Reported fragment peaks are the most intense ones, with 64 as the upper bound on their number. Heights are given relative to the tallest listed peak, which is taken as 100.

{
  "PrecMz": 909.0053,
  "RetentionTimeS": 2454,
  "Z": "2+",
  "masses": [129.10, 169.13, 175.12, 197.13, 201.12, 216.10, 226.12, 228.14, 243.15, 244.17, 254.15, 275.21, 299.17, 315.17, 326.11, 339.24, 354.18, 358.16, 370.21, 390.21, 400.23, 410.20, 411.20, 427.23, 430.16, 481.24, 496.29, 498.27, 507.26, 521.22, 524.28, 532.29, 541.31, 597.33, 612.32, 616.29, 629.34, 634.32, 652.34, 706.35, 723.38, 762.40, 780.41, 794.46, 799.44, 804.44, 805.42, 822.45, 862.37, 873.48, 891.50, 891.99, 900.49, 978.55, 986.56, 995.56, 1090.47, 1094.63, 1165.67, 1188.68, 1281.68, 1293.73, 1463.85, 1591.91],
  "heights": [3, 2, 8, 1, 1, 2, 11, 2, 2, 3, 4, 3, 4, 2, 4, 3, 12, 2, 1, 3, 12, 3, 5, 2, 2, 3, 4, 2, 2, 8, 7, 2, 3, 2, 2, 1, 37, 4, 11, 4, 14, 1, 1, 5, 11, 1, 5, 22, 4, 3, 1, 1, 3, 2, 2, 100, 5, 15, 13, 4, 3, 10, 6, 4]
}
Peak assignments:
995.56	y10
629.34	y6
822.45	b8
1094.63	y11
723.38	b7
1165.67	y12
354.18	b3
226.12	b2
799.44	y8
652.34	b6
1293.73	y13
175.12	y1
524.28	b5
1463.85	y15
411.20	b4
794.46	a8
805.42	b8-NH3
706.35	b7-NH3
496.29	a5
254.15	internal-PVG
299.17	internal-QGL
1188.68	b12
900.49	parent-NH3^2+
390.21	y3
216.10	internal-SQ
532.29	y5
427.23	internal-QQGL
612.32	y6-NH3
507.26	b5-NH3
169.13	internal-VP-CO
978.55	y10-NH3
197.13	internal-VP
370.21	internal-GLQA
804.44	b8-H2O
First choice: PQQGLQAVPVGIPAASQR
Certainty: 99%
PTMs: none; Formula: C79H133N25O24; Calculated monoisotopic mass: 1815.9955 Da; Error: +0.3 ppm; Matched intensity: 79%; Order taken from the database: P1-Q2, P9-V10, G11-I12, S16-Q17

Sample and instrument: Biological source: Homo sapiens. MS2 fragmentation method: HCD.